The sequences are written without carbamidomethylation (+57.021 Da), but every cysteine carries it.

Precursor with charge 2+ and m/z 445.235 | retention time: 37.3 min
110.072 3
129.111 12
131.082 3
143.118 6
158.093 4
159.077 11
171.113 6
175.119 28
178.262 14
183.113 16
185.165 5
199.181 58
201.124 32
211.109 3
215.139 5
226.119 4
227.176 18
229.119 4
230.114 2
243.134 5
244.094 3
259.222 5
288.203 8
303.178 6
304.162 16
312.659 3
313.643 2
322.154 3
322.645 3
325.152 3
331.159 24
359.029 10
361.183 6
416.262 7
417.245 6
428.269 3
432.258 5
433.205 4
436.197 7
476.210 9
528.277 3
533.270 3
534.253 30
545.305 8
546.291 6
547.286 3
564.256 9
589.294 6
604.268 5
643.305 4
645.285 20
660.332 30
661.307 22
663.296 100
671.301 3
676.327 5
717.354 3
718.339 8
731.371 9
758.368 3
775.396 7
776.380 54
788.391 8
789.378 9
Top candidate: ILETQ(deam)ER - confident, 99%
Explained intensity: 47% | Backbone bonds with an ion: 6 of 6 | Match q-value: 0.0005 | Protein match: UTP--glucose-1-phosphate uridylyltransferase (exoN, Q2K4B9) | Protein positions: 220-226 | Taxon: Rhizobium etli | Residues the ladder does not order: none
Fragment ions:
110.072 3 unassigned
129.111 12 unassigned
131.082 3 unassigned
143.118 6 unassigned
158.093 4 y1-NH3
159.077 11 unassigned
171.113 6 unassigned
175.119 28 y1
178.262 14 unassigned
183.113 16 unassigned
185.165 5 unassigned
199.181 58 a2
201.124 32 unassigned
211.109 3 unassigned
215.139 5 LE-CO internal
226.119 4 unassigned
227.176 18 b2
229.119 4 unassigned
230.114 2 unassigned
243.134 5 LE internal
244.094 3 unassigned
259.222 5 unassigned
288.203 8 unassigned
303.178 6 unassigned
304.162 16 y2
312.659 3 unassigned
313.643 2 unassigned
322.154 3 unassigned
322.645 3 unassigned
325.152 3 unassigned
331.159 24 unassigned
359.029 10 unassigned
361.183 6 unassigned
416.262 7 unassigned
417.245 6 unassigned
428.269 3 unassigned
432.258 5 unassigned
433.205 4 y3
436.197 7 unassigned
476.210 9 unassigned
528.277 3 unassigned
533.270 3 unassigned
534.253 30 y4
545.305 8 unassigned
546.291 6 unassigned
547.286 3 unassigned
564.256 9 unassigned
589.294 6 unassigned
604.268 5 unassigned
643.305 4 unassigned
645.285 20 y5-H2O
660.332 30 unassigned
661.307 22 unassigned
663.296 100 y5
671.301 3 unassigned
676.327 5 unassigned
717.354 3 unassigned
718.339 8 unassigned
731.371 9 unassigned
758.368 3 y6-H2O
775.396 7 unassigned
776.380 54 y6
788.391 8 unassigned
789.378 9 unassigned

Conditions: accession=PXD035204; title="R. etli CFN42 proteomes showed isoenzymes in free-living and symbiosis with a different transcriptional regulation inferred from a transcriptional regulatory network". organism=Rhizobium etli CFN 42. Recorded for this sample: strain: CFN42; material: free-living cells; setting: free-living culture; time: 6 h growth; medium: minimal medium with ammonium chloride and succinate. Proteins were subjected to digestion with trypsin. Instrument: LTQ (fragmentation by HCD).